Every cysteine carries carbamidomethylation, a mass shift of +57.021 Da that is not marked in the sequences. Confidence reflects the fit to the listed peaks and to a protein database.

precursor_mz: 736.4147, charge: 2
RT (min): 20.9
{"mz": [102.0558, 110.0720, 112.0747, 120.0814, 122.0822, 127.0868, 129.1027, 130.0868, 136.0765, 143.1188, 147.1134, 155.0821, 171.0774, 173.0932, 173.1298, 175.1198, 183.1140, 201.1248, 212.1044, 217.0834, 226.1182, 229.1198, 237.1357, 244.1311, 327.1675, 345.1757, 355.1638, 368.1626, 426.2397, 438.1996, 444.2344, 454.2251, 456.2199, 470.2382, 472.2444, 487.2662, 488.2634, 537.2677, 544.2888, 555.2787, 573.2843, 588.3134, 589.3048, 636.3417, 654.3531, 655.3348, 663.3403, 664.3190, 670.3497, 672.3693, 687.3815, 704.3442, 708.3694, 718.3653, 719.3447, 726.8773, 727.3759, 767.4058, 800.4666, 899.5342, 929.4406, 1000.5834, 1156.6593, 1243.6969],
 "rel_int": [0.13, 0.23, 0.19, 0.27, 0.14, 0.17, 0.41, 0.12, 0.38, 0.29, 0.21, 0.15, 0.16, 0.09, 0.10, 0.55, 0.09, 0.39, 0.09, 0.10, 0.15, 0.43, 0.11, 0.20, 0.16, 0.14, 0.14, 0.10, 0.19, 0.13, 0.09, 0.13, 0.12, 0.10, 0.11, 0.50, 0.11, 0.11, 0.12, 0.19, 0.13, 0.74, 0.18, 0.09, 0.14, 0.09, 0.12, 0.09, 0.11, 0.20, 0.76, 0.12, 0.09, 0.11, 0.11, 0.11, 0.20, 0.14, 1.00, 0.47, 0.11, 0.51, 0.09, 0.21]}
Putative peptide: VESK[Formyl]TVIVTPSQR, 0.90
Modified residues: formylation on K4 | Theoretical neutral mass: 1470.8042 Da | Error: +7.2 ppm | Explained intensity: 54% | Bonds covered: 8 of 12 | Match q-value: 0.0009 | Source protein: Phosphoenolpyruvate carboxykinase [GTP], mitochondrial (PCK2, Q16822) | Position in protein: 105-117 | Protein's organism: Homo sapiens | Neutral mass: 1470.815 Da | Order taken from the database: V1-E2, S3-K4, P10-Q12
Labelled peaks:
imm E: 102.0558
y(1): 175.1198
a(2): 201.1248
int. ES: 217.0834
int. SK[Formyl]-H2O: 226.1182
b(2): 229.1198
int. SK[Formyl]: 244.1311
int. SK[Formyl]T-H2O: 327.1675
int. SK[Formyl]T: 345.1757
y(4)-NH3: 470.2382
b(4): 472.2444
y(4): 487.2662
b(5)-H2O: 555.2787
b(5): 573.2843
y(5): 588.3134
b(6)-H2O: 654.3531
b(6)-NH3: 655.3348
y(6)-NH3: 670.3497
y(6): 687.3815
y(7): 800.4666
y(8): 899.5342
y(9): 1000.5834
y(11): 1243.6969

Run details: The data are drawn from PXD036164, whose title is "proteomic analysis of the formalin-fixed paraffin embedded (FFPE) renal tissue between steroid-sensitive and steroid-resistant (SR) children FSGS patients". The sample originates from Homo sapiens. Sample conditions: material: kidney biopsy, formalin-fixed paraffin-embedded; clinical group: focal segmental glomerulosclerosis (children). Digested with trypsin. Spectra were acquired by HCD fragmentation; the instrument was Q Exactive HF.